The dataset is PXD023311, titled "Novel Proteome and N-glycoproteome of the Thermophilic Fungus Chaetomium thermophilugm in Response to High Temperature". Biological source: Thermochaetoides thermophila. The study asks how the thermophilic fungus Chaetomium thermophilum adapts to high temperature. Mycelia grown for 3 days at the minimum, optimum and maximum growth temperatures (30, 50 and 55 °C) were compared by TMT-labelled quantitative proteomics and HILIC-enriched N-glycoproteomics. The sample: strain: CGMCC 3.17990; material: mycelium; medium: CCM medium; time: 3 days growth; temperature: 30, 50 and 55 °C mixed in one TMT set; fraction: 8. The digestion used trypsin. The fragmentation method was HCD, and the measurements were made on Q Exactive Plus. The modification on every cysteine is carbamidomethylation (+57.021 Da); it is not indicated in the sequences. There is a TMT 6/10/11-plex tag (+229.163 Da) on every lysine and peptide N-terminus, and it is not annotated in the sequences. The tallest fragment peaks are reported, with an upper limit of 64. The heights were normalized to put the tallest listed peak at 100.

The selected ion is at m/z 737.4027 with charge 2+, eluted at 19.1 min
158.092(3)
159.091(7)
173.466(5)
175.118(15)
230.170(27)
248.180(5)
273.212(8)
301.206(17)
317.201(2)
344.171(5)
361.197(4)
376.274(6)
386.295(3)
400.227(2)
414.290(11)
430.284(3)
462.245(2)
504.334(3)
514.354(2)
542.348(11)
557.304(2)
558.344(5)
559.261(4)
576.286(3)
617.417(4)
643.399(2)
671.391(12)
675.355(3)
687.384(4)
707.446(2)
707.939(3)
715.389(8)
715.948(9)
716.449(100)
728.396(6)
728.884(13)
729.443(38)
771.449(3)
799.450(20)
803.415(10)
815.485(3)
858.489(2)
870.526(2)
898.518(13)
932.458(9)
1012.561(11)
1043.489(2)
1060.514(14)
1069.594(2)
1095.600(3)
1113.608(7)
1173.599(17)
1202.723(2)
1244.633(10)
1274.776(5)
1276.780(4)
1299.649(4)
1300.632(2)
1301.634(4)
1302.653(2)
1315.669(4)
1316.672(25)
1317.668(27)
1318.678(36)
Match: ALQEQVNTWR
Confidence: 99%
Mods: only the fixed ones | Molecular formula: C62[13C]4H105N18[15N]O19 | Backbone bonds with an ion: 9 of 9 | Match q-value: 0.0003 | Organism: Chaetomium thermophilum | Residues the ladder does not order: none
Labelled peaks: 158.09 y1-NH3, 159.09 immonium W, 175.12 y1, 230.17 intact tag, 273.21 a1, 301.21 b1, 344.17 y2-NH3, 361.20 y2, 386.30 a2, 414.29 b2, 462.25 y3, 514.35 a3, 542.35 b3, 559.26 y4-NH3, 576.29 y4, 643.40 a4, 671.39 b4, 675.36 y5, 728.40 prec-H2O++, 728.88 prec-NH3++, 771.45 a5, 799.45 b5, 803.42 y6, 870.53 a6, 898.52 b6, 932.46 y7, 1012.56 b7, 1043.49 y8-NH3, 1060.51 y8, 1095.60 b8-H2O, 1113.61 b8, 1173.60 y9